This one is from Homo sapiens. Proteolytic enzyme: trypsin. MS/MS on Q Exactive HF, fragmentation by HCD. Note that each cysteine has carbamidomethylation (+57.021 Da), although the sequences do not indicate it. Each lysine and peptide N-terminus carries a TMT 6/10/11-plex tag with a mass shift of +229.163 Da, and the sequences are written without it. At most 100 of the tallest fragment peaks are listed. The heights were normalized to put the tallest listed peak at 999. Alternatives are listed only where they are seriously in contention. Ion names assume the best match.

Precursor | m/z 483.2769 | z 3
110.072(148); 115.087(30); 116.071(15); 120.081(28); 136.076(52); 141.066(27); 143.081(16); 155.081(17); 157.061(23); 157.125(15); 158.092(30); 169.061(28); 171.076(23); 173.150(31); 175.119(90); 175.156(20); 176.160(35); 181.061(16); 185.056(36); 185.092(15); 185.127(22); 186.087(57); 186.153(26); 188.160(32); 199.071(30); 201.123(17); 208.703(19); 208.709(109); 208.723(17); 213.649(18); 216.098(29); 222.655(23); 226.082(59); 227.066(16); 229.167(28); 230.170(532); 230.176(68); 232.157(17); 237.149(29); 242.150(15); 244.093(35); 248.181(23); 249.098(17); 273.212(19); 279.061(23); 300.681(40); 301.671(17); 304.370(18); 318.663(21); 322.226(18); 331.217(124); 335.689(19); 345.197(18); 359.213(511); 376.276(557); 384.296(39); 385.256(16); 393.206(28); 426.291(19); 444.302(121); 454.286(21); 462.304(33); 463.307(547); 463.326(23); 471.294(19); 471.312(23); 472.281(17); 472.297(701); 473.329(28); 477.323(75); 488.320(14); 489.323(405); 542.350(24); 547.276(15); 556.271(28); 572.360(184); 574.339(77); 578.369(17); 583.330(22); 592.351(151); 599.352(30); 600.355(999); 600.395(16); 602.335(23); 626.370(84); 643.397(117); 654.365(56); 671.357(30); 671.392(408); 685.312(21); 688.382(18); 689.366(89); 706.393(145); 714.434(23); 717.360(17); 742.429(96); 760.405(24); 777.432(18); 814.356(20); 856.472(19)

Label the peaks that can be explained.
600.355 = b_3 | 472.297 = b_2 | 376.276 = y_1 | 463.307 = y_2 | 230.170 = intact tag | 359.213 = b_1 | 671.392 = b_4 | 572.360 = a_3 | 592.351 = y_3 | 706.393 = y_4 | 331.217 = a_1 | 444.302 = a_2 | 643.397 = a_4 | 742.429 = b_5 | 689.366 = y_4-NH3 | 574.339 = y_3-H2O | 226.082 = internal NE-H2O | 186.087 = internal AN | 654.365 = b_4-NH3 | 244.093 = internal NE | 115.087 = internal AA-CO | 158.092 = internal AN-CO | 216.098 = internal NE-CO | 760.405 = y_5-NH3 | 714.434 = a_5 | 583.330 = b_3-NH3 | 454.286 = b_2-H2O | 856.472 = b_6 | 688.382 = y_4-H2O | 777.432 = y_5 | 232.157 = y_2(2+) | 143.081 = internal AA | 242.150 = internal LQ

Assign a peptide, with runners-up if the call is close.
ELQAANESK
Reliability: 0.99
Close rivals: none

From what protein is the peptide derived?
Switch-associated protein 70 (SWAP70, Q9UH65), residues 343 to 351.